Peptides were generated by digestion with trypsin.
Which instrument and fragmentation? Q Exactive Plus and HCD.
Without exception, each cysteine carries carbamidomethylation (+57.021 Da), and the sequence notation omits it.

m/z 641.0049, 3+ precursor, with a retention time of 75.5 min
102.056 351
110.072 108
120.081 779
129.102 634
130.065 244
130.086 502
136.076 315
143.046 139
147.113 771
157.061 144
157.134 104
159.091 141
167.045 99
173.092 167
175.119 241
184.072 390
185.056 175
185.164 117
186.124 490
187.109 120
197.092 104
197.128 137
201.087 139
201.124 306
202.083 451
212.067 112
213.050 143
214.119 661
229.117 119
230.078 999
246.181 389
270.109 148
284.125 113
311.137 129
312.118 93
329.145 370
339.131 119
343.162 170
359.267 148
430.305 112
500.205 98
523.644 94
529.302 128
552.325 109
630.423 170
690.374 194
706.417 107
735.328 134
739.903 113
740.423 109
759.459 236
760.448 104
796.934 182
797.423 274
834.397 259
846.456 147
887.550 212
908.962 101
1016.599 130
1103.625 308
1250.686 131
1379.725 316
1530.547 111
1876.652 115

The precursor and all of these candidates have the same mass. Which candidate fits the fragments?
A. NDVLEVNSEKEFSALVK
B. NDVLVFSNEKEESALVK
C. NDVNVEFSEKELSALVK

NDVNVEFSEKELSALVK, candidate C.

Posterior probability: 99%
What each peak is: 147.113 is y1 +K, 246.181 is y2 +V, 359.267 is y3 +L, 430.305 is y4 +A, 630.423 is y6 +LS, 759.459 is y7 +E, 887.550 is y8 +K, 1016.599 is y9 +E, 1103.625 is y10 +S, 552.325 is y10^2+, 1250.686 is y11 +F, 1379.725 is y12 +E, 690.374 is y12^2+, 739.903 is y13^2+ +V, 796.934 is y14^2+ +N, 846.456 is y15^2+ +V, 230.078 is b2 +ND, 329.145 is b3 +V, 129.102 is y1-H2O, 130.086 is y1-NH3, 212.067 is b2-H2O, 213.050 is b2-NH3, 311.137 is b3-H2O, 312.118 is b3-NH3, 202.083 is a2, 186.124 is internal-VN-CO, 201.124 is internal-LS, 214.119 is internal-VN, 229.117 is internal-VE, 343.162 is internal-NVE, 102.056 is immonium E, 120.081 is immonium F